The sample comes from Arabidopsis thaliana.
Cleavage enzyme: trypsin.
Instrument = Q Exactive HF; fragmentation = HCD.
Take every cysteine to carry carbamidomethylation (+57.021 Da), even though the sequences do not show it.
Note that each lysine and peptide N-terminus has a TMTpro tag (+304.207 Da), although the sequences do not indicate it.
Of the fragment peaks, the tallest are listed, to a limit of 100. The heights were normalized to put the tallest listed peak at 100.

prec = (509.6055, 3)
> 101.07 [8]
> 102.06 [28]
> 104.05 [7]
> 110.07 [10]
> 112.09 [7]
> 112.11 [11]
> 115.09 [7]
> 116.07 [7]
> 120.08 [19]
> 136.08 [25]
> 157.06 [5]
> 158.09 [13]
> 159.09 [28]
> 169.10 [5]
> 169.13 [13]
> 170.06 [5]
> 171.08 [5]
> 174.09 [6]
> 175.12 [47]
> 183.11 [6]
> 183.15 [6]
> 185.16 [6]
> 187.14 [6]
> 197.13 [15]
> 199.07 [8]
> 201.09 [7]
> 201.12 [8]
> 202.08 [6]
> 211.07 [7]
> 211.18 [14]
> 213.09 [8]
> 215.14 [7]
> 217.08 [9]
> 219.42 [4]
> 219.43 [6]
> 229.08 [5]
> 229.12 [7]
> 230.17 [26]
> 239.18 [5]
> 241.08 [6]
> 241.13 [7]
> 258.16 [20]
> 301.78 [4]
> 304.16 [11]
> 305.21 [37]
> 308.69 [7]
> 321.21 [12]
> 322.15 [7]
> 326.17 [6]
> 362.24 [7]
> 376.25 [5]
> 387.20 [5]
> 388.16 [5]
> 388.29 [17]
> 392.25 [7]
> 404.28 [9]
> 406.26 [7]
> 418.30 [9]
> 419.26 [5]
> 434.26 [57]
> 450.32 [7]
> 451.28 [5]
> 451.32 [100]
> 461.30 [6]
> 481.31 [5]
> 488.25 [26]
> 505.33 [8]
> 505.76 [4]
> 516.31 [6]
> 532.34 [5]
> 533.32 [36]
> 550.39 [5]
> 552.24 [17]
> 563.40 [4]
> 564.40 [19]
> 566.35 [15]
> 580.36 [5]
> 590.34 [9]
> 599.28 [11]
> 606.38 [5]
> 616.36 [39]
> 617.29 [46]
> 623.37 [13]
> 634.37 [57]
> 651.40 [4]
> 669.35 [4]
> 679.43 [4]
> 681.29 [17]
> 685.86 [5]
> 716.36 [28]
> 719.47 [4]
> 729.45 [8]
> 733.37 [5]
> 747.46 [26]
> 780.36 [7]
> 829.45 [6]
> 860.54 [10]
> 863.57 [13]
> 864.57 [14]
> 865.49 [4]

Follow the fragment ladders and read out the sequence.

Charge 3+ and m/z 509.6055 put the neutral mass of the precursor at 1525.795 Da.

y series, C-terminal end first, starting from the mass of water plus a proton (19.018):
y1 175.12: +156.10 = R
y2 322.15: +147.03 = M(+15.99)
y4 552.24: +230.09 = possibly E + T, or M + V
y5 681.29: +129.05 = E
Step from the final y ion to the whole peptide (MH+): 845.51 = a gap that this step does not resolve

b series read N-terminus first; origin at a proton (1.007):
b1 434.26: +433.25 = E with the terminal +304.21
b2 533.32: +99.06 = V
b3 634.37: +101.05 = T
b4 747.46: +113.09 = L/I

The complement of y 681.29 lies 99.06 from b 747.46: V

These steps get as far as EVTLVE<230.09>M(ox)R, leaving the gaps open. Mass does not tell L from I, so L stands for either.

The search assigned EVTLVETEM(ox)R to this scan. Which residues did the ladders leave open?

TE accounts for the 230.09 gap (calc. 230.090).
Calculated mass 1525.798 Da; observed 1525.795 Da.

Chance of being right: 99%
Ion assignments: 434.26 [b1], 634.37 [b3], 175.12 [y1], 617.29 [y5-CH4SO], 616.36 [b3-H2O], 305.21 [tag ion], 533.32 [b2], 102.06 [imm E], 716.36 [y6-CH4SO], 488.25 [y4-CH4SO], 747.46 [b4], 258.16 [y2-CH4SO], 681.29 [y5], 552.24 [y4], 158.09 [y1-NH3], 729.45 [b4-H2O], 505.33 [a2], 104.05 [imm M], 406.26 [a1], 112.09 [imm R-NH3], 322.15 [y2], 387.20 [y3-CH4SO], 606.38 [a3], 719.47 [a4]